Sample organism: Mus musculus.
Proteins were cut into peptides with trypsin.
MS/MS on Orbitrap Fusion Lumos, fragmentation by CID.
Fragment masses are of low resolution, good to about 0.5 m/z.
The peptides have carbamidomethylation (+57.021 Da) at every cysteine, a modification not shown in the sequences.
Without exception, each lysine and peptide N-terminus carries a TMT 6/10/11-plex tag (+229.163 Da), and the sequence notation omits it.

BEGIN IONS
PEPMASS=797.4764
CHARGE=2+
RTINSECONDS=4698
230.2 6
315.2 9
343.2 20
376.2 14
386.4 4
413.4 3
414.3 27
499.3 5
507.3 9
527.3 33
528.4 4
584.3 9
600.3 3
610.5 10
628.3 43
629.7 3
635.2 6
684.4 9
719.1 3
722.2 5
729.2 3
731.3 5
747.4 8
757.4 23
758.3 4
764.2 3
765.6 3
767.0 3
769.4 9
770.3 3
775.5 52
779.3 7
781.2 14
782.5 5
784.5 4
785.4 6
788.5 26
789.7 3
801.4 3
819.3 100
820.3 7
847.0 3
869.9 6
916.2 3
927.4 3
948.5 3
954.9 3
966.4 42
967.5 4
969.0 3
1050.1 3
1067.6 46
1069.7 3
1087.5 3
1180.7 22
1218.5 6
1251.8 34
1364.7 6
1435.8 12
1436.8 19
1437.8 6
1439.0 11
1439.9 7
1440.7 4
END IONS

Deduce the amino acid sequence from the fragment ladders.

Taking the precursor at m/z 797.4764 with its charge of 2+, we get a neutral mass of 1592.938 Da.

Stepping through the y ions from the C-terminus, beginning from water plus a proton (19.018):
y1 376.2: +357.2 = K(+229.16)
y2 507.3: +131.1 = M
y3 635.2: +127.9 = Q
y5 819.3: +184.1 = a gap that may be A + L/I, or P + S (this step gives no order)
y6 966.4: +147.1 = F
y7 1067.6: +101.2 = T
y8 1180.7: +113.1 = L/I
y9 1251.8: +71.1 = A
From: last y ion; to: whole peptide (MH+); difference: 342.1 = L/I with the terminal +229.16

Starting from a proton (1.007), the b series reads from the N-terminus:
b1 343.2: +342.2 = L/I with the terminal +229.16
b2 414.3: +71.1 = A
b3 527.3: +113.0 = L/I
b4 628.3: +101.0 = T
b5 775.5: +147.2 = F
b ion 1087.5: +312.0 = tentatively R + R
b ion 1218.5: +131.0 = M
The whole peptide (MH+ - H2O) lies 357.4 above the last b ion, matching K(+229.16)

What the steps support is LALTF{184.1}QMK; they leave the rest open. Leu and Ile weigh the same, so both are written L.

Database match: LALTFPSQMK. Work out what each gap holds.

184.1 Da is PS, whose residues add up to 184.085.
Total: 1592.937 Da calculated, 1592.938 Da from the precursor.

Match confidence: secure, 99%
Fragment assignments: 315.2 a1, 343.2 b1, 376.2 y1, 386.4 a2, 414.3 b2, 499.3 a3, 507.3 y2, 527.3 b3, 528.4 b3 isotope, 600.3 a4, 610.5 b4-H2O, 628.3 b4, 635.2 y3, 747.4 a5, 757.4 b5-H2O, 758.3 b5-H2O isotope, 775.5 b5, 788.5 precursor-H2O++, 801.4 y5-H2O, 819.3 y5, 820.3 y5 isotope, 948.5 y6-H2O, 966.4 y6, 967.5 y6 isotope, 1067.6 y7, 1069.7 b8-H2O, 1087.5 b8, 1180.7 y8, 1218.5 b9, 1251.8 y9